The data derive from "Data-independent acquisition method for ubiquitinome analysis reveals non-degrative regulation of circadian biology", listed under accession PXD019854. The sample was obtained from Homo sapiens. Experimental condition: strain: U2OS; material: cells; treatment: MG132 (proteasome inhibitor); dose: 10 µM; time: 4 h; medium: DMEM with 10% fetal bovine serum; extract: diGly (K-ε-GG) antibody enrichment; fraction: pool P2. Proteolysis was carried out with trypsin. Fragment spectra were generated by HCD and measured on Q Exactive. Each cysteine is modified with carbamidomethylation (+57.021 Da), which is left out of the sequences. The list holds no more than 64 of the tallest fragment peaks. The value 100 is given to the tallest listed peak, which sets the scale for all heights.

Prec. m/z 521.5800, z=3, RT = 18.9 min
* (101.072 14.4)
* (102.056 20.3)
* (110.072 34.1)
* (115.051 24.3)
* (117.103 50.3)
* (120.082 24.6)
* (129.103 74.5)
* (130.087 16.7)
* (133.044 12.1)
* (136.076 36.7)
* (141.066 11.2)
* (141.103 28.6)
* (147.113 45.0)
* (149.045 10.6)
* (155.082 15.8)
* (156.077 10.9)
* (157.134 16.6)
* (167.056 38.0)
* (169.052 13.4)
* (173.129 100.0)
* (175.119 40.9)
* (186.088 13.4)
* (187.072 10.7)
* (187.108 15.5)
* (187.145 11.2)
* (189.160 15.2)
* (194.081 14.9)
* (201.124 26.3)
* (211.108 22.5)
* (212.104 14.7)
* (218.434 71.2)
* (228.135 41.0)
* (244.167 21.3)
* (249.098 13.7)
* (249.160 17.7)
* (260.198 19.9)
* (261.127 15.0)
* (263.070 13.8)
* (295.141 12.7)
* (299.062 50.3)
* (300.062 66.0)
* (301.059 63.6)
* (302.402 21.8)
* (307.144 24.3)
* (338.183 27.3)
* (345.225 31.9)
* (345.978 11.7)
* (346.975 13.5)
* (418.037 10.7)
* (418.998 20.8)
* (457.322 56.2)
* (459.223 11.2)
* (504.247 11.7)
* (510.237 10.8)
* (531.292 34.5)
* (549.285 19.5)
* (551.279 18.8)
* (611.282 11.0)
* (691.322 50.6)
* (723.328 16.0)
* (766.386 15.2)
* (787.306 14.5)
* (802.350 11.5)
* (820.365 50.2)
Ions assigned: 175.119 -> y1 +R; 345.225 -> y3 +GL; 531.292 -> y5 +GE; 691.322 -> y6 +C; 820.365 -> y7 +E; 228.135 -> b2 +VQ; 802.350 -> y7-H2O; 723.328 -> y12-H2O 2+; 211.108 -> b2-NH3; 101.072 -> imm(Q); 102.056 -> imm(E); 133.044 -> imm(C(cam))
Best hit: VQADSK(+114.04)ECGEGLR
P(correct): 0.99
Could also be: none
Theoretical neutral mass: 1561.7155 Da
Share of listed intensity explained: 21%
Bonds covered: 6 of 12
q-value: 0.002
Stretches of unproven order: V1-Q2, A3-K6, G9-E10, G11-L12